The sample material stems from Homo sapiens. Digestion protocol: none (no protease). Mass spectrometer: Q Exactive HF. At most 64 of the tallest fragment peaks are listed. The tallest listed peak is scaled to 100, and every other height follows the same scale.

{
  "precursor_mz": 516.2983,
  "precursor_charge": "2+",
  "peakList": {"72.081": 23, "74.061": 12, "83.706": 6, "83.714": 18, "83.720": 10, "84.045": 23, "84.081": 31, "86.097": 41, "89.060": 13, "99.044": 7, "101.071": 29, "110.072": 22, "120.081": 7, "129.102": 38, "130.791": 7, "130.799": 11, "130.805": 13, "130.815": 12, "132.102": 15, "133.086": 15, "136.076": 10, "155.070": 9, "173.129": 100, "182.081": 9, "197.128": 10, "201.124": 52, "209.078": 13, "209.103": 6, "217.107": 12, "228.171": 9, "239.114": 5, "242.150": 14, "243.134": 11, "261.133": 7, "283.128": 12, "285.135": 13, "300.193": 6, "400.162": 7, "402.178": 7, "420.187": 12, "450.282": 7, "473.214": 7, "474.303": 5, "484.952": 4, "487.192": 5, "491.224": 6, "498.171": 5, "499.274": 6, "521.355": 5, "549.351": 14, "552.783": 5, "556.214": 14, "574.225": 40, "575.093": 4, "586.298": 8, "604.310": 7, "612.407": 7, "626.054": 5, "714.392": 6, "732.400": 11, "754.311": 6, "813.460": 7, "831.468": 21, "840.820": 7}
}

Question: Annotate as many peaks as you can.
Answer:
mz,ion
182.081,y1
283.128,y2
420.187,y3
491.224,y4
604.310,y5
732.400,y6
831.468,y7
201.124,b2
300.193,b3
612.407,b6
402.178,y3-H2O
473.214,y4-H2O
586.298,y5-H2O
714.392,y6-H2O
813.460,y7-H2O
74.061,a1
173.129,a2
209.103,int. AH
228.171,int. VK
239.114,int. HT
450.282,int. KLAH
72.081,imm V
84.081,imm K-NH3
86.097,imm L/I
110.072,imm H
136.076,imm Y

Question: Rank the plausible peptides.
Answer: TVVKLAHTY [99%]